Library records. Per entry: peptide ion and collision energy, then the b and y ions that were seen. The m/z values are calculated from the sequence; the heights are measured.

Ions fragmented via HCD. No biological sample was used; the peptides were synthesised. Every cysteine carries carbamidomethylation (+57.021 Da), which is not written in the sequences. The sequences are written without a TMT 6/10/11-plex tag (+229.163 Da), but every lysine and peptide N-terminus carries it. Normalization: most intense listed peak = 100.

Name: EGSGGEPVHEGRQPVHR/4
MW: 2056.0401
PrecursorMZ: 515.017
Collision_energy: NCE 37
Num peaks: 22
175.12 24 y1
312.18 4 y2
359.21 5 b1
372.53 33 y9^3
405.55 4 y10^3
411.25 2 y3
416.23 7 b2
425.24 20 y7^2
437.91 20 y11^3
489.77 26 y8^2
503.27 12 b3
508.30 8 y4
558.29 100 y9^2
560.29 22 b4
607.83 32 y10^2
617.31 68 b5
636.36 5 y5
656.36 91 y11^2
746.35 61 b6
843.40 3 b7
849.92 3 y16^2
942.47 6 b8

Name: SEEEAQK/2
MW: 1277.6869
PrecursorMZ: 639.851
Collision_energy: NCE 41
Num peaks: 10
317.20 60 b1
376.28 100 y1
446.24 27 b2
504.33 30 y2
575.29 83 b3
575.37 69 y3
704.33 77 b4
775.37 80 b5
903.43 32 b6
962.50 21 y6